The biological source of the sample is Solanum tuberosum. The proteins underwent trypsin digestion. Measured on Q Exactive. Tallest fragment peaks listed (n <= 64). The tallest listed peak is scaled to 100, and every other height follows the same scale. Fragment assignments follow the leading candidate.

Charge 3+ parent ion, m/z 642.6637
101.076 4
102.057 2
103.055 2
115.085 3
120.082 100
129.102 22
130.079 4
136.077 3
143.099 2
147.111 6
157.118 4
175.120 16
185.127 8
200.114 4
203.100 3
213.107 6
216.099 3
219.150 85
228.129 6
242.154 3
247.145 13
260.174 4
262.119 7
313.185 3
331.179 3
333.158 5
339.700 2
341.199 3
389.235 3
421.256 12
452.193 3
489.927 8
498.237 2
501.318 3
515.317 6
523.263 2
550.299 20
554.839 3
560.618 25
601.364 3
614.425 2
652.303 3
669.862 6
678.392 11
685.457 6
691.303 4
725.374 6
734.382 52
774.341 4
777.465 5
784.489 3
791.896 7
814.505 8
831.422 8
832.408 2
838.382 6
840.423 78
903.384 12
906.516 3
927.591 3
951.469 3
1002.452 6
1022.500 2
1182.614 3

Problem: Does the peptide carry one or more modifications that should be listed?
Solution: No modifications to list.

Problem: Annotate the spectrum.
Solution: 175.12: y1 +R, 421.26: y3 +FV, 550.30: y4 +E, 678.39: y5 +K, 339.70: y5²⁺, 777.47: y6 +V, 389.24: y6²⁺, 1182.61: y9 +FEE, 669.86: y10²⁺ +R, 734.38: y11²⁺ +E, 791.90: y12²⁺ +D, 840.42: y13²⁺ +P, 560.62: y13³⁺, 247.15: b2 +FV, 725.37: y11-H2O²⁺, 831.42: y13-H2O²⁺, 219.15: a2, 774.34: PDERFE internal, 120.08: immonium F

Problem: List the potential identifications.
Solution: FVPDERFEEVKEFVR
Probability: 0.99